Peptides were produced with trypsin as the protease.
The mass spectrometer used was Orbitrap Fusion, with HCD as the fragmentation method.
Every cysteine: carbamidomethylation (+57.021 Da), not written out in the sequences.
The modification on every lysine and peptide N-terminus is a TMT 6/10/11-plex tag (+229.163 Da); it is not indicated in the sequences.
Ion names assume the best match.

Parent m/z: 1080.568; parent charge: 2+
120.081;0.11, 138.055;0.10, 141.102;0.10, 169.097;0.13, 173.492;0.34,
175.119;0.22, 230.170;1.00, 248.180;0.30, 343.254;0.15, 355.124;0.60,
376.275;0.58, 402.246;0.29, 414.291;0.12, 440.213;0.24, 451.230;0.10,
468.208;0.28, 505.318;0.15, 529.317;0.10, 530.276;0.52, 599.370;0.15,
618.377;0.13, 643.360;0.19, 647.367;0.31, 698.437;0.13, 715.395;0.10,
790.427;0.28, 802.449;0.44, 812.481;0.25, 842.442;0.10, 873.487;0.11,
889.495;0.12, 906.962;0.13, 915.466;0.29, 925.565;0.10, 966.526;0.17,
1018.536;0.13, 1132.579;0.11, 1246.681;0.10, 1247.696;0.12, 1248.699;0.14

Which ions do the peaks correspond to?
175.119 -> y1 | 402.246 -> y3 | 915.466 -> y8 | 530.276 -> b4 | 643.360 -> b5 | 790.427 -> b6 | 889.495 -> b7 | 1018.536 -> b8 | 1132.579 -> b9 | 440.213 -> internal PDNI | 120.081 -> Imm-F | 230.170 -> cleaved tag

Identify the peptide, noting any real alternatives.
GGADLFVENLPGFPDNIR
Match confidence: 99%

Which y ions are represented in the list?
y1, y3 and y8.

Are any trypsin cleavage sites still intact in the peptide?
There are none.

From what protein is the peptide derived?
Adipocyte plasma membrane-associated protein (APMAP, A0A287A6K7), residues 498 to 515 (shared; other genes: 6).